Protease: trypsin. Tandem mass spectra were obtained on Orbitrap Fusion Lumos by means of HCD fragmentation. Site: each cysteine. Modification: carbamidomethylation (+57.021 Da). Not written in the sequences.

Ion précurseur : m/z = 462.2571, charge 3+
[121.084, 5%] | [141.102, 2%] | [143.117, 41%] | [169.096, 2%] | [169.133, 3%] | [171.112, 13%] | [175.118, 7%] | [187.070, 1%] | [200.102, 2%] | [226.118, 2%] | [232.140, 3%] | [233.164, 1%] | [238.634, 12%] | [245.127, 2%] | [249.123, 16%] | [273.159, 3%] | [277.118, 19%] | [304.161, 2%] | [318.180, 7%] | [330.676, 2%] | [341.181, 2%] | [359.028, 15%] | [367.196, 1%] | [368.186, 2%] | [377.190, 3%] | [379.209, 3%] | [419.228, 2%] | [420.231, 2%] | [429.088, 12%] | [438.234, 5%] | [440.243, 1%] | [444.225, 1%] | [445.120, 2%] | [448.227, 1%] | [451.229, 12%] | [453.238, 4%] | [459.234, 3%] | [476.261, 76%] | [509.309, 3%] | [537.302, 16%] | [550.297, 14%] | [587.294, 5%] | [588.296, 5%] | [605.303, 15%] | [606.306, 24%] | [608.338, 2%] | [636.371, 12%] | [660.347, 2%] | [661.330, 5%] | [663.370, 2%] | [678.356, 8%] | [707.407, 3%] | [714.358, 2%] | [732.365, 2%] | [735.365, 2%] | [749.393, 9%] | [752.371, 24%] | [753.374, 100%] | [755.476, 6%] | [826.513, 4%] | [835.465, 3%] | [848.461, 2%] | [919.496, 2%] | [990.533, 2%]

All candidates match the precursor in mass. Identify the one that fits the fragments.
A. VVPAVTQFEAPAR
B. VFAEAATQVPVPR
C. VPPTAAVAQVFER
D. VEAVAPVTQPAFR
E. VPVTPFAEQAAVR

Answer: C

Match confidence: very high
Ion assignments: 175.118 = y1 | 304.161 = y2 | 451.229 = y3 | 226.118 = y3^2 | 550.297 = y4 | 678.356 = y5 | 749.393 = y6 | 848.461 = y7 | 919.496 = y8 | 990.533 = y9 | 537.302 = b6 | 636.371 = b7 | 707.407 = b8 | 835.465 = b9 | 660.347 = y5-18 | 661.330 = y5-17 | 330.676 = y5-18^2 | 732.365 = y6-17 | 169.133 = a2 | 509.309 = a6
Probable co-eluting peptide: GIFEPFGR (2+), giving 171.112 = b2 | 232.140 = y2 | 318.180 = b3 | 379.209 = y3 | 476.261 = y4 | 605.303 = y5 | 752.371 = y6